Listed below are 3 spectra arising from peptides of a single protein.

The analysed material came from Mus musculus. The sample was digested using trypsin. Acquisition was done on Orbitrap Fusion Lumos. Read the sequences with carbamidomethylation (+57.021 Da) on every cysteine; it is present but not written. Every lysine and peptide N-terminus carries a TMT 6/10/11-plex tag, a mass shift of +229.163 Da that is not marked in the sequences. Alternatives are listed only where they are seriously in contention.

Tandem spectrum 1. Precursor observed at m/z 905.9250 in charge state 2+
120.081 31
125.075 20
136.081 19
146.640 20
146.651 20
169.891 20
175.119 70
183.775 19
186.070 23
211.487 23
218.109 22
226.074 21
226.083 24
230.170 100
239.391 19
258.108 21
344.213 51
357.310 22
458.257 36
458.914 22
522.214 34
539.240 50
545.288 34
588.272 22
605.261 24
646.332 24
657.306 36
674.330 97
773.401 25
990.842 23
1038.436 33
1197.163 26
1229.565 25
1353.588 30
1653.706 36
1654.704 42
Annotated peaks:
imm F	120.081
y1	175.119
intact tag	230.170
QE internal	258.108
b1	344.213
b2	458.257
y4-NH3	522.214
y4	539.240
b3	545.288
a4	646.332
b4-NH3	657.306
b4	674.330
b5	773.401
y8	1038.436
y11	1353.588
Putative IDs: {"NNSEVQNQECGFR": "firm, 99%"}

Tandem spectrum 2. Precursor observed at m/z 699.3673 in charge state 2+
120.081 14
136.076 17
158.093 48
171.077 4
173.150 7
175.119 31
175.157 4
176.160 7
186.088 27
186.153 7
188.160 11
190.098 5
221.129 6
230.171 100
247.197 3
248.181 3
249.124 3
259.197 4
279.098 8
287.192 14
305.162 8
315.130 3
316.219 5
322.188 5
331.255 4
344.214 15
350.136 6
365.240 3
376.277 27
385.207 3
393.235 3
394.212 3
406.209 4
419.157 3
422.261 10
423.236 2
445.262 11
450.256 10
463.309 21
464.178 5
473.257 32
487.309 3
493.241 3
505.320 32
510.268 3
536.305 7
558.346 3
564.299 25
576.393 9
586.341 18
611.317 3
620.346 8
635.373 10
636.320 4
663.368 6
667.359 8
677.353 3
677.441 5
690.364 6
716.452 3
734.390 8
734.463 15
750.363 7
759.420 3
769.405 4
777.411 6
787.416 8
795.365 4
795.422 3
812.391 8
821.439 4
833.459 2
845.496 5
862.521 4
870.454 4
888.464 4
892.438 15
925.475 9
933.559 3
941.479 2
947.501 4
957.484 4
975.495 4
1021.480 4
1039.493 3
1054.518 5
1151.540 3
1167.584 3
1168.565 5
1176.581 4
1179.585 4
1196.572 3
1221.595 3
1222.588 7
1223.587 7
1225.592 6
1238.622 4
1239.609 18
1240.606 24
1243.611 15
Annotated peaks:
imm F	120.081
y1-NH3	158.093
y1	175.119
intact tag	230.171
y2-NH3	305.162
a1	316.219
y2	322.188
b1	344.214
y3-NH3	406.209
y3	423.236
a2	445.262
b2	473.257
y4-NH3	493.241
y4	510.268
a3	558.346
b3	586.341
y5	611.317
parent-H2O^2+	690.364
a5	759.420
b5-H2O	769.405
b5	787.416
y7-NH3	795.365
y7	812.391
b6-H2O	870.454
b6	888.464
y8	925.475
b7-H2O	957.484
b7	975.495
y9	1054.518
Putative IDs: {"NEINSTSTFR": "firm, 99%"}
Probably co-isolated: GYNVNDEK [z=2] - y1 376.277, b2 450.256, y2 505.320, b3 564.299, y3 620.346, b4 663.368, y4 734.390, b5 777.411, y5 833.459, b6 892.438, y6 947.501, b7 1021.480

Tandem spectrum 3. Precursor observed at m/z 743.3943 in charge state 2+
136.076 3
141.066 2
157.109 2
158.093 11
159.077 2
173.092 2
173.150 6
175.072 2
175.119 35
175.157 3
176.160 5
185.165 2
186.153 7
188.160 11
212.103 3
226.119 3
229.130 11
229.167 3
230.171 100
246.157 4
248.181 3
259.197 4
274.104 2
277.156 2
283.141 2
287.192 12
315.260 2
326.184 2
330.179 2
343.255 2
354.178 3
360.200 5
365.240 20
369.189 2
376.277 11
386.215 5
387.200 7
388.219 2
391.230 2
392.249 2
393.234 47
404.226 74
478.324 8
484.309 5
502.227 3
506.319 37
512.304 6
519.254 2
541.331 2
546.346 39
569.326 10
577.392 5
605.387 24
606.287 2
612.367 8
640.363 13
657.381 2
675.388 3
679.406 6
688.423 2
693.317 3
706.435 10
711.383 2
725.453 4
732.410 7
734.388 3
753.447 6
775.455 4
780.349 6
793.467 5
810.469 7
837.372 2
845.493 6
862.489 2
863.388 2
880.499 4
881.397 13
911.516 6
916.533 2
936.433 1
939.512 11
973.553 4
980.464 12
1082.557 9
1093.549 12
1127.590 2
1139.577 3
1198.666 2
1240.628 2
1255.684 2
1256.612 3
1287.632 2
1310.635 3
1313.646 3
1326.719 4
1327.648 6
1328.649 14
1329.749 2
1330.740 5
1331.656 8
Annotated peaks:
imm Y	136.076
GT-H2O internal	141.066
y1-H2O	157.109
y1-NH3	158.093
GT internal	159.077
TA internal	173.092
SS internal	175.072
y1	175.119
y2-NH3	229.130
intact tag	230.171
y2	246.157
DGT internal	274.104
y3-NH3	330.179
a1	365.240
y4-H2O	386.215
y4-NH3	387.200
b1	393.234
y4	404.226
a2	478.324
y5-NH3	502.227
b2	506.319
y5	519.254
a3	577.392
b3	605.387
y6	606.287
b4-H2O	688.423
y7	693.317
b4	706.435
parent-H2O^2+	734.388
b5-H2O	775.455
y8	780.349
b5	793.467
b6-H2O	862.489
y9-H2O	863.388
b6	880.499
y9	881.397
y10	980.464
b8	1082.557
y11	1093.549
b9	1139.577
b10	1240.628
Putative IDs: {"YLVTSSSDGTAR": "firm, 99%"}

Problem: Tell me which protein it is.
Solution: Jouberin (Ahi1, Q8K3E5).

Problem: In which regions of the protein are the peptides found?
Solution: NNSEVQNQECGFR (310-322), YLVTSSSDGTAR (518-529), NEINSTSTFR (533-542).

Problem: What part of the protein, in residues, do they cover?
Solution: Residues covered: 35; residues in the protein: 1047; coverage: 3%.